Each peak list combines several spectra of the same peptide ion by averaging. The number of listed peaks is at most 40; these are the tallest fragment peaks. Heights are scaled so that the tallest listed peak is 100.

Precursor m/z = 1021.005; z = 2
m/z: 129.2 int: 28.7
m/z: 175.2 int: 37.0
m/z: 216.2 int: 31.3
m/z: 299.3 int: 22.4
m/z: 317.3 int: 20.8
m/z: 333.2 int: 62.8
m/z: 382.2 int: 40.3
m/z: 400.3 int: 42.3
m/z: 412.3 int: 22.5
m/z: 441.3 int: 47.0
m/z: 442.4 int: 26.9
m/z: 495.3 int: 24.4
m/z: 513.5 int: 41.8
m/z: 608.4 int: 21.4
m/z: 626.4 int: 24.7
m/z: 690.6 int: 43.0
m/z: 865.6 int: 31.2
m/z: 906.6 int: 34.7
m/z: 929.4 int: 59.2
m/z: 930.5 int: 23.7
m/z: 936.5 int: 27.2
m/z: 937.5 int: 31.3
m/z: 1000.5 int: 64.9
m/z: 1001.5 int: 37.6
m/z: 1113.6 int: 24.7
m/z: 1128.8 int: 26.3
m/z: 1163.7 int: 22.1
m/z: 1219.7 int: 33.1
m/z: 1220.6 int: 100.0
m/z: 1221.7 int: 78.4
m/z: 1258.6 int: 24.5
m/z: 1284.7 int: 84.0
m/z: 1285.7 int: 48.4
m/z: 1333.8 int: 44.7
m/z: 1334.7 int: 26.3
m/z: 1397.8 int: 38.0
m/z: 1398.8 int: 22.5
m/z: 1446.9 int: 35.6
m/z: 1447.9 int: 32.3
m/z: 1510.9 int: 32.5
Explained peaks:
ion	m/z
y1+	175.2
b2+	216.2
b3-H2O+	299.3
b3+	317.3
y3+	333.2
b4-H2O+	400.3
b6-H2O+	626.4
y8+	929.4
y8+ 13C	930.5
y9+	1000.5
y9+ 13C	1001.5
y10+	1113.6
y12+	1284.7
y12+ 13C	1285.7
y13+	1397.8
y13+ 13C	1398.8
y14+	1510.9
Top candidate: TNTTILLGNIAGYM[+15.9949]NDGTR, 99%
Chemical formula: C85H141N25O31S | Monoisotopic mass: 2039.9946 Da | Bonds covered: 10 of 18

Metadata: Origin (species): Zea mays. The technique used to fragment the peptides was HCD. Fragment m/z values are accurate only to about 0.5.